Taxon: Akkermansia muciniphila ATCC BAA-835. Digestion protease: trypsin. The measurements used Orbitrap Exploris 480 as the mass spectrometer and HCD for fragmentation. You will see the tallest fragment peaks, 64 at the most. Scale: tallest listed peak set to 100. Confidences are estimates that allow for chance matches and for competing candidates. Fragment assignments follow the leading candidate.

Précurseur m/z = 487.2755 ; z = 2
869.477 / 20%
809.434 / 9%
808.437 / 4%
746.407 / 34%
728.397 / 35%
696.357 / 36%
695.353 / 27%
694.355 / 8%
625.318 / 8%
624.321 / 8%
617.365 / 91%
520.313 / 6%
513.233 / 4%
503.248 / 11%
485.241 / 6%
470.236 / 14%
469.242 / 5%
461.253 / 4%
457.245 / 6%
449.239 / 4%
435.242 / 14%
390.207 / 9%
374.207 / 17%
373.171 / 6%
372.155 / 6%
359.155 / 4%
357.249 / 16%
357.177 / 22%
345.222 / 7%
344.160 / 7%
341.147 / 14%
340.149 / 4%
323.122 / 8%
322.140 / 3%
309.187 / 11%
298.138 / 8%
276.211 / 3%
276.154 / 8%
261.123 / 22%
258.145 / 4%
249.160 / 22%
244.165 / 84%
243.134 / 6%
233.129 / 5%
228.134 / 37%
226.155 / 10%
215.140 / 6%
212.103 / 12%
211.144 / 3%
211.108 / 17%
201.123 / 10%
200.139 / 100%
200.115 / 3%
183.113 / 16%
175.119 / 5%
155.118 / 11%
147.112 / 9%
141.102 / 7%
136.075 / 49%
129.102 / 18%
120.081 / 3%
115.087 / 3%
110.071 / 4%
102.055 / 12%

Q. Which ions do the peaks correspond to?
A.
E immonium	102.055
y1-H2O	129.102
Y immonium	136.075
y1	147.112
a2	200.139
b2-NH3	211.108
int(LP)	211.144
int(LE-CO)	215.140
y2-H2O	226.155
b2	228.134
int(PY-CO)	233.129
int(LE)	243.134
y2	244.165
int(PY)	261.123
y5²⁺	309.187
b3-NH3	340.149
b3	357.177
y3	357.249
int(PYL)	374.207
int(LEPY)	503.248
y4	520.313
y5	617.365
y6-H2O	728.397
y6	746.407

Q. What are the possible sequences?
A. NLEPYLPK [0.90]